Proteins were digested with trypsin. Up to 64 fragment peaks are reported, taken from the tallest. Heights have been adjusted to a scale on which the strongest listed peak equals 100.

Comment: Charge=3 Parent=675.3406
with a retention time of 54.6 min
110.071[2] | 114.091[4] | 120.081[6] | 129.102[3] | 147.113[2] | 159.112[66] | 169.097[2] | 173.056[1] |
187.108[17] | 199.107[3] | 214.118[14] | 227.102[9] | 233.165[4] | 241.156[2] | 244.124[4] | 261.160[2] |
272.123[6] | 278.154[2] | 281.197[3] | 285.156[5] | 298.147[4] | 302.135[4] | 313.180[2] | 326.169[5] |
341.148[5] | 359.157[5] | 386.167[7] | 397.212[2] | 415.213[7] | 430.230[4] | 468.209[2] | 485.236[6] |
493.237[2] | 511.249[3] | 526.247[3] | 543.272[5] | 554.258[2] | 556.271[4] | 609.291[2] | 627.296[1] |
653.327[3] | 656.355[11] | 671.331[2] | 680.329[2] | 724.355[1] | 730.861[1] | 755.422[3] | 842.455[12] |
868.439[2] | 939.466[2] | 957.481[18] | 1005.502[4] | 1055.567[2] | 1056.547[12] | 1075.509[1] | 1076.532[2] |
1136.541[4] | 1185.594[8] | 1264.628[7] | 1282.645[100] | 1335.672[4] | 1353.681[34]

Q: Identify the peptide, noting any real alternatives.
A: SVDGVNVAPEVDSVLQHMK 99%

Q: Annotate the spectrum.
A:
immonium H	110.071
y1-H2O	129.102
y1	147.113
a2	159.112
b2-H2O	169.097
int. DG	173.056
b2	187.108
int. PE-CO	199.107
int. VN	214.118
int. PE	227.102
int. VDG	272.123
y2	278.154
int. NVA	285.156
b3	302.135
int. PEV	326.169
b4-H2O	341.148
b4	359.157
int. DGVN	386.167
y3	415.213
y4-NH3	526.247
y4	543.272
b6-H2O	554.258
int. PEVDSV	627.296
b7-H2O	653.327
y5	656.355
b7	671.331
b8-H2O	724.355
y6	755.422
y7	842.455
b18++	939.466
y8	957.481
y9	1056.547
y10	1185.594
y11-H2O	1264.628
y11	1282.645
y12-H2O	1335.672
y12	1353.681

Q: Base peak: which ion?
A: The signal at m/z 1282.645 is annotated y11: the last 11 residues (PEVDSVLQHMK), charge 1+.

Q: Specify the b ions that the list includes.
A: b2, b3, b4, b7 and b18.

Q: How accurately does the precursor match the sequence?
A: Calculated m/z: 675.3421; error: -2.2 ppm.